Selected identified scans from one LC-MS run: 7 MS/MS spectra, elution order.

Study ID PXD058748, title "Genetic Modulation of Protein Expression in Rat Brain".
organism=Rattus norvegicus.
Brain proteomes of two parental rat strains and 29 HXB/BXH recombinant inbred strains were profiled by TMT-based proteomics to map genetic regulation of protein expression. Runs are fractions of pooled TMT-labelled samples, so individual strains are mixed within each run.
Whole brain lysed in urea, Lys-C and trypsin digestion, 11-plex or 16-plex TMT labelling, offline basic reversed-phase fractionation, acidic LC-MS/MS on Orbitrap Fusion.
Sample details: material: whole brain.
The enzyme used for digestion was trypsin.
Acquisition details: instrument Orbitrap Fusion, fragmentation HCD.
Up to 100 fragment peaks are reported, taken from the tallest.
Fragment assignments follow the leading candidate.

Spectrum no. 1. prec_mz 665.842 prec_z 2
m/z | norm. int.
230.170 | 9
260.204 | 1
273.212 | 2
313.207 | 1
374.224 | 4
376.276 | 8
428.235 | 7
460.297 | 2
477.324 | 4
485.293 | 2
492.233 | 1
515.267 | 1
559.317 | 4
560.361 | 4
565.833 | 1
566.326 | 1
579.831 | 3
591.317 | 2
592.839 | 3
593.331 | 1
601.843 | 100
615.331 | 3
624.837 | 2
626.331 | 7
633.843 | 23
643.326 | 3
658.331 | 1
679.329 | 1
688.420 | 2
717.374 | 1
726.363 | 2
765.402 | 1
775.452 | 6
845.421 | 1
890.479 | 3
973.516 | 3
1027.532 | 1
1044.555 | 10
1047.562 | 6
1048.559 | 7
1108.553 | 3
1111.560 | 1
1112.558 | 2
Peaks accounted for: {"376.276": "y1 +K(tmt)", "477.324": "y2 +T", "492.233": "b2 +(tmt)-M(ox)D", "460.297": "y2-NH3", "560.361": "y3-CH4SO", "688.420": "y4-CH4SO", "775.452": "y5-CH4SO", "890.479": "y6-CH4SO", "428.235": "b2-CH4SO", "515.267": "b3-CH4SO", "643.326": "b4-CH4SO", "633.843": "parent-CH4SO++", "230.170": "intact tag"}
Top candidate: (tmt)-M(ox)DSQM(ox)TK(tmt) (90%)

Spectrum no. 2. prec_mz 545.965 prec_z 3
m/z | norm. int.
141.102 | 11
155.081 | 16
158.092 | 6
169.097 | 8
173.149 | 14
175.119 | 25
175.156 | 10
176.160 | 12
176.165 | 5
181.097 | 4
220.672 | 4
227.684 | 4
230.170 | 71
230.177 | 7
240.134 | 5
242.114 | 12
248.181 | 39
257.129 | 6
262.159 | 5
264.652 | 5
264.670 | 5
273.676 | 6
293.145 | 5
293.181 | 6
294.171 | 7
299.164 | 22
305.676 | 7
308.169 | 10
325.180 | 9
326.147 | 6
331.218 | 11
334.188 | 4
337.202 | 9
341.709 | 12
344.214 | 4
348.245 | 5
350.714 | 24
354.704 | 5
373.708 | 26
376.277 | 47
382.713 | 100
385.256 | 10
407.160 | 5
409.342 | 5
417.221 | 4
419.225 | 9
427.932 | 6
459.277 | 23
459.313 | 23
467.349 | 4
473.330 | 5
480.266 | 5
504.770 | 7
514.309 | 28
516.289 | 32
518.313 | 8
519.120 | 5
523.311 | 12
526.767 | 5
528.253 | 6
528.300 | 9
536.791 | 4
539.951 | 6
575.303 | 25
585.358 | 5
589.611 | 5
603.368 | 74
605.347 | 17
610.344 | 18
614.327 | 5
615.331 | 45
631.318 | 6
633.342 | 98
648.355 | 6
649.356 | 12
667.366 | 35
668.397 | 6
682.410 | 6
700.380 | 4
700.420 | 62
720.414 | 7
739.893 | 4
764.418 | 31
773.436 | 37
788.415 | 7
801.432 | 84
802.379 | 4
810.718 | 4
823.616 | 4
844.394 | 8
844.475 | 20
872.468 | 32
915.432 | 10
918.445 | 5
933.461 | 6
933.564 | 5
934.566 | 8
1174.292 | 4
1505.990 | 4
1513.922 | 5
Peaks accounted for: {"376.277": "y1 +K(tmt)", "523.311": "y2 +M(ox)", "262.159": "y2++", "610.344": "y3 +S", "305.676": "y3++", "667.366": "y4 +G", "334.188": "y4++", "764.418": "y5 +P", "382.713": "y5++", "331.218": "b1 +(tmt)-T", "459.277": "b2 +Q", "633.342": "b4 +SS", "801.432": "b6 +PA", "872.468": "b7 +A", "459.313": "y2-CH4SO", "273.676": "y3-CH4SO++", "603.368": "y4-CH4SO", "649.356": "y4-H2O", "325.180": "y4-H2O++", "700.420": "y5-CH4SO", "350.714": "y5-CH4SO++", "373.708": "y5-H2O++", "536.791": "y9-H2O++", "528.300": "b3-H2O", "615.331": "b4-H2O", "518.313": "a3", "605.347": "a4", "773.436": "a6", "844.475": "a7", "141.102": "internal PA-CO", "155.081": "internal PG", "169.097": "internal PA", "240.134": "internal PAA", "242.114": "internal PGS", "230.170": "intact tag"}
Top candidate: (tmt)-TQSSPAAPGSM(ox)K(tmt) (99%)

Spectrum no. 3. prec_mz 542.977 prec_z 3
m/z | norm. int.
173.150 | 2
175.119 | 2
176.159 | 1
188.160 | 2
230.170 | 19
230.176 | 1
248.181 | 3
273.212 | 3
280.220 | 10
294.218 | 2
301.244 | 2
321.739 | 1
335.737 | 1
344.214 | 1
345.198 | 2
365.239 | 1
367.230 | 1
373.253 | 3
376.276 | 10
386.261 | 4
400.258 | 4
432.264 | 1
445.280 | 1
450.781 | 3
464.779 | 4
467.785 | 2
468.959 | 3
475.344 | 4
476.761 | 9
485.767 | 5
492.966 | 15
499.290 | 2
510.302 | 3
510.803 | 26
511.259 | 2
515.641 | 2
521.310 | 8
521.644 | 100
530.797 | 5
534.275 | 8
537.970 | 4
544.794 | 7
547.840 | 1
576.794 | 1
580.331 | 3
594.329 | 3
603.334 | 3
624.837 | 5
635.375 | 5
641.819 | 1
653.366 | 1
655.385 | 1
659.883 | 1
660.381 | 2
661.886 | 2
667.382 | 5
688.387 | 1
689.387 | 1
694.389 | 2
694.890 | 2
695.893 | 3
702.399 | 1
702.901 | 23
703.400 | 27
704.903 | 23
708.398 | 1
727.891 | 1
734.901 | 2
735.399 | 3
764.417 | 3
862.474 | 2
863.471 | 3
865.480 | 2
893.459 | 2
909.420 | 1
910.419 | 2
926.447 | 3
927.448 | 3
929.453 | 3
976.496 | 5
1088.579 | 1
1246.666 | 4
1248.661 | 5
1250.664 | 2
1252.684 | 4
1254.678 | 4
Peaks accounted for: {"376.276": "y1 +K(tmt)", "475.344": "y2 +V", "635.375": "y3 +C(cam)", "764.417": "y4 +E", "893.459": "y5 +E", "294.218": "b1++ +(tmt)-K(tmt)", "576.794": "b5++", "976.496": "y6-CH4SO", "1088.579": "b5-CH4SO", "521.644": "parent-CH4SO+++", "230.170": "intact tag"}
Top candidate: (tmt)-K(tmt)M(ox)EEC(cam)VK(tmt) (90%)

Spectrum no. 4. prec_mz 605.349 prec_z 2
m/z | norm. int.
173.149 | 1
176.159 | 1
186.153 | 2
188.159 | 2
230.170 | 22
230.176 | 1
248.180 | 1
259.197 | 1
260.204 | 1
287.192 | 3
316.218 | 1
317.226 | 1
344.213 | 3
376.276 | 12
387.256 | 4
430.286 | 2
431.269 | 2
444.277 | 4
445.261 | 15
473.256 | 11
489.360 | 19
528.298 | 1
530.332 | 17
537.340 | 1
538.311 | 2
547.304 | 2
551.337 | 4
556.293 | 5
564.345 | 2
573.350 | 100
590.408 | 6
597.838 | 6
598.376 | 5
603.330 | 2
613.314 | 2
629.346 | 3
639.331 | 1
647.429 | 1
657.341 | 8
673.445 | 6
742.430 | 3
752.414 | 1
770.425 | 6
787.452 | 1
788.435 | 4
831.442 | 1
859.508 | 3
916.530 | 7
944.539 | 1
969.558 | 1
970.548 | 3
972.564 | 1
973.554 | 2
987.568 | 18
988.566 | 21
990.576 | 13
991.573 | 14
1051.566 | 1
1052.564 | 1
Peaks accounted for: {"376.276": "y1 +K(tmt)", "489.360": "y2 +L", "590.408": "y3 +T", "287.192": "b1 +(tmt)-G", "344.213": "b2 +G", "473.256": "b3 +E", "673.445": "y4-CH4SO", "859.508": "y6-CH4SO", "556.293": "b4-CH4SO", "657.341": "b5-CH4SO", "770.425": "b6-CH4SO", "259.197": "a1", "316.218": "a2", "445.261": "a3", "573.350": "parent-CH4SO++", "230.170": "intact tag"}
Top candidate: (tmt)-GGEM(ox)TLK(tmt) (99%)

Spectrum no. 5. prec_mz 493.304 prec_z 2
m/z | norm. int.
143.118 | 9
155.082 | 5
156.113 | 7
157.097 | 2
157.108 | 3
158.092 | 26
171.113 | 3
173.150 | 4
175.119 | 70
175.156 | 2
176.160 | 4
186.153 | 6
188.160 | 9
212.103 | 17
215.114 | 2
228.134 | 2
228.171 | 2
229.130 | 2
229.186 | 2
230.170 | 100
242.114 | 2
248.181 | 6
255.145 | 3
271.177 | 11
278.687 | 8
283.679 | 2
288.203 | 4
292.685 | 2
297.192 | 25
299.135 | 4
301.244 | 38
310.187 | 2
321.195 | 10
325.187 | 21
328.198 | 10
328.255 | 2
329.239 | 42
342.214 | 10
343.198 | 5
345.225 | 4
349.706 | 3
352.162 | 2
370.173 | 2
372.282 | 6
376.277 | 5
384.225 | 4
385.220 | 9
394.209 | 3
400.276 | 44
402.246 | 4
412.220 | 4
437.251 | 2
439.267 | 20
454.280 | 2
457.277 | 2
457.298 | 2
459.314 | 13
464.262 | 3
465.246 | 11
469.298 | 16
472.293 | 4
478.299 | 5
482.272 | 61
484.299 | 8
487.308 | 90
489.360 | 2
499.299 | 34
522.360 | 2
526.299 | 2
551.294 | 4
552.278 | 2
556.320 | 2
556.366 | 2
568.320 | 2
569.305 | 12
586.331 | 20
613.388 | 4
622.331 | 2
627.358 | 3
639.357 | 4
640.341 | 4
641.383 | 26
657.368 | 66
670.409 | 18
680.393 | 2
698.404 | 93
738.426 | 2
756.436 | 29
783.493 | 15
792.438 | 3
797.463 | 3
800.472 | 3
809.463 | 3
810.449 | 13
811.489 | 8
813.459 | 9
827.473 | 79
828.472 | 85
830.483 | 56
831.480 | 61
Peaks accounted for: {"175.119": "y1 +R", "288.203": "y2 +L", "345.225": "y3 +G", "402.246": "y4 +G", "499.299": "y5 +P", "586.331": "y6 +S", "657.368": "y7 +A", "329.239": "b1 +(tmt)-V", "400.276": "b2 +A", "487.308": "b3 +S", "641.383": "b5 +PG", "698.404": "b6 +G", "811.489": "b7 +L", "157.108": "y1-H2O", "158.092": "y1-NH3", "271.177": "y2-NH3", "328.198": "y3-NH3", "385.220": "y4-NH3", "482.272": "y5-NH3", "568.320": "y6-H2O", "569.305": "y6-NH3", "639.357": "y7-H2O", "640.341": "y7-NH3", "469.298": "b3-H2O", "680.393": "b6-H2O", "301.244": "a1", "372.282": "a2", "459.314": "a3", "613.388": "a5", "670.409": "a6", "783.493": "a7", "484.299": "parent-H2O++", "143.118": "internal GL-CO", "155.082": "internal PG", "171.113": "internal GL", "212.103": "internal PGG", "228.134": "internal GGL", "242.114": "internal SPG", "299.135": "internal SPGG", "325.187": "internal PGGL", "230.170": "intact tag"}
Top candidate: (tmt)-VASPGGLR (99%)

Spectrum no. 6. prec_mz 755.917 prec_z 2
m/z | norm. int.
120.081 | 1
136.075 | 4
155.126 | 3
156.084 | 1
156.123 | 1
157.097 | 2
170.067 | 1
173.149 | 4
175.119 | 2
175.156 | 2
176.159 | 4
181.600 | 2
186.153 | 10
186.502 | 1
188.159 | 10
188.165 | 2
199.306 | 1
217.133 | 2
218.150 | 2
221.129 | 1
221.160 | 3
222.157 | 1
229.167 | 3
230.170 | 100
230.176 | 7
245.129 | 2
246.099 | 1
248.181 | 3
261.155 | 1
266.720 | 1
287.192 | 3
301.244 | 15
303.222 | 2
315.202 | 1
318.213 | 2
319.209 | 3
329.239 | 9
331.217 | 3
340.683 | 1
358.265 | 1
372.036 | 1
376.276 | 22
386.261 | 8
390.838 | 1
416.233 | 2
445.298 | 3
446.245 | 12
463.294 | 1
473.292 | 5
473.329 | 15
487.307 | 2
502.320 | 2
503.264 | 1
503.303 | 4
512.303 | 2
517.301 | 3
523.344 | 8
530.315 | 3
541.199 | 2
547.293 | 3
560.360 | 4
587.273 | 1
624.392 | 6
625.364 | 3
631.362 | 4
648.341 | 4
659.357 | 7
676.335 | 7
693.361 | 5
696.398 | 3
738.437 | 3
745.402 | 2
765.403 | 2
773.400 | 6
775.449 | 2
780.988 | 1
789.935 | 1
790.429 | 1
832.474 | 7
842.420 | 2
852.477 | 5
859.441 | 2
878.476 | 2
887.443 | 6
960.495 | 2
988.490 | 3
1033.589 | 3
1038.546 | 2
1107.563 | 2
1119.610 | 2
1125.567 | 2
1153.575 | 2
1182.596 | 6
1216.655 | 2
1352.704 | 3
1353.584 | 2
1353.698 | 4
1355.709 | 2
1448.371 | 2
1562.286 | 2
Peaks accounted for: {"376.276": "y1 +K(tmt)", "523.344": "y2 +F", "624.392": "y3 +T", "738.437": "y4 +N", "852.477": "y5 +N", "1038.546": "y7 +GE", "1125.567": "y8 +S", "1182.596": "y9 +G", "329.239": "b1 +(tmt)-V", "386.261": "b2 +G", "473.292": "b3 +S", "530.315": "b4 +G", "659.357": "b5 +E", "773.400": "b6 +N", "887.443": "b7 +N", "988.490": "b8 +T", "1107.563": "y8-H2O", "512.303": "b4-H2O", "301.244": "a1", "358.265": "a2", "445.298": "a3", "502.320": "a4", "631.362": "a5", "745.402": "a6", "960.495": "a8", "120.081": "immonium F", "230.170": "intact tag"}
Top candidate: (tmt)-VGSGENNTFK(tmt) (99%)

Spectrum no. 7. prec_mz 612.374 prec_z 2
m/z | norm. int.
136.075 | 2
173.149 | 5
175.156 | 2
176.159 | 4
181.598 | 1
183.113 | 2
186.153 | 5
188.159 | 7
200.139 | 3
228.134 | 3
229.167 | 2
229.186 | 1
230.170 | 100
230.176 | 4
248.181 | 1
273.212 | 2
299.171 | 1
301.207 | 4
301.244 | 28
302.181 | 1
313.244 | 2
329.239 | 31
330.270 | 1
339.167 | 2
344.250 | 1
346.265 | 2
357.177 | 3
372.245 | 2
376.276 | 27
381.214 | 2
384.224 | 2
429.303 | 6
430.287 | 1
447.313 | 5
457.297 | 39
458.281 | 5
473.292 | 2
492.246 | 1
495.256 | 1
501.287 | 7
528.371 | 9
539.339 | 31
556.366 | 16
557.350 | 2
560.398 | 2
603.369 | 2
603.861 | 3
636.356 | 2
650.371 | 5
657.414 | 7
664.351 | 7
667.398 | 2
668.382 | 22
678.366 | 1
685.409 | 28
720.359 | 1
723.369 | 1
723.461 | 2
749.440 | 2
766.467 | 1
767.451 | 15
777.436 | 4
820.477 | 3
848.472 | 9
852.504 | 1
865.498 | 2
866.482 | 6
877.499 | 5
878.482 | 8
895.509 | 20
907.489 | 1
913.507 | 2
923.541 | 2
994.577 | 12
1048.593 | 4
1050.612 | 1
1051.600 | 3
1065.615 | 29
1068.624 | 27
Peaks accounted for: {"376.276": "y1 +K(tmt)", "447.313": "y2 +A", "560.398": "y3 +I", "723.461": "y4 +Y", "852.504": "y5 +E", "923.541": "y6 +A", "301.207": "b1 +(tmt)-A", "372.245": "b2 +A", "501.287": "b3 +E", "664.351": "b4 +Y", "777.436": "b5 +I", "848.472": "b6 +A", "429.303": "y2-H2O", "430.287": "y2-NH3", "273.212": "a1", "344.250": "a2", "473.292": "a3", "636.356": "a4", "749.440": "a5", "820.477": "a6", "603.369": "parent-H2O++", "603.861": "parent-NH3++", "136.075": "immonium Y", "230.170": "intact tag"}
Top candidate: (tmt)-AAEYIAK(tmt) (90%)